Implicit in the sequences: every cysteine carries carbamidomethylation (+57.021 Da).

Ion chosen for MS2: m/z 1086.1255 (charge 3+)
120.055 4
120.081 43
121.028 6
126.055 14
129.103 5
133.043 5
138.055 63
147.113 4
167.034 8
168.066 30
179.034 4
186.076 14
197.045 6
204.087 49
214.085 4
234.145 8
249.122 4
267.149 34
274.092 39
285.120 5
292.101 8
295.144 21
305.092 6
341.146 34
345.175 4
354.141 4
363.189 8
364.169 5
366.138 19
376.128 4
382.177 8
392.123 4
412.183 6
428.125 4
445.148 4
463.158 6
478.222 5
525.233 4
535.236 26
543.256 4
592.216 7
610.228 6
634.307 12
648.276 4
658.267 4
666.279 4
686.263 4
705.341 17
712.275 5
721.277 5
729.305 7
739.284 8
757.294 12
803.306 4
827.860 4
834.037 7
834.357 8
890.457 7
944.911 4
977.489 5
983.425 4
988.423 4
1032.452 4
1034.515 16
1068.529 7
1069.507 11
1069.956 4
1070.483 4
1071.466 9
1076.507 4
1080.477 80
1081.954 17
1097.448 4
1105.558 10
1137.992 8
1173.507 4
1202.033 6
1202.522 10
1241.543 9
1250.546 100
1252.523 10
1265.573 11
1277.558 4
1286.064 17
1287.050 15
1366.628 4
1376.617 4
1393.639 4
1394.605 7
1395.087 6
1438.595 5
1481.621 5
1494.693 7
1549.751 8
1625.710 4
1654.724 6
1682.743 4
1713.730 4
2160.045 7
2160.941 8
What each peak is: 120.081 F immonium, 129.103 y_1-H2O, 133.043 C(cam) immonium, 147.113 y_1, 234.145 y_2, 267.149 a_2, 295.144 b_2, 305.092 internal SGC, 341.146 internal PGAD, 345.175 y_3-H2O, 363.189 y_3, 364.169 b_3-H2O, 376.128 internal SGCA, 382.177 b_3, 392.123 internal SSGC, 478.222 y_4, 525.233 internal PGADPS, 535.236 y_5, 634.307 y_6, 658.267 a_6, 686.263 b_6, 705.341 y_7, 729.305 a_7, 739.284 b_7-H2O, 757.294 b_7, 827.860 y_16++, 890.457 y_9, 944.911 y_18++, 977.489 y_10, 988.423 y_19++, 1034.515 y_11, 1071.466 y_21-H2O++, 1080.477 y_21++, 1097.448 b_11, 1105.558 y_12, 1137.992 y_22++, 1173.507 y_23++, 1202.033 y_24++, 1241.543 y_25-H2O++, 1250.546 y_25++, 1265.573 y_13, 1277.558 y_26-NH3++, 1286.064 y_26++, 1376.617 y_14-NH3, 1393.639 y_14, 1394.605 y_28++, 1438.595 b_29-H2O++, 1481.621 y_30++, 1494.693 y_15, 1654.724 y_16
Candidates:
1. FFSSGCAPGADPSSSFCTQCAGSGKAVGDESK (confidence 99%)
Elemental formula: C134H202N38O51S3
Theoretical neutral mass: 3255.3543 Da
Error: +0.1 ppm
Intensity explained: 56%
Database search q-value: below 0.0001
Order not fixed by the main ion series: G5-C6, P12-S13, S15-F16, G24-K25

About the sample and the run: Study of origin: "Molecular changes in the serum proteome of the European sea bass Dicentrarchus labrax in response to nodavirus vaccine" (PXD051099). Organism: Dicentrarchus labrax. Sample conditions: material: blood serum. The protease used was trypsin. Acquisition was done on Orbitrap Exploris 480.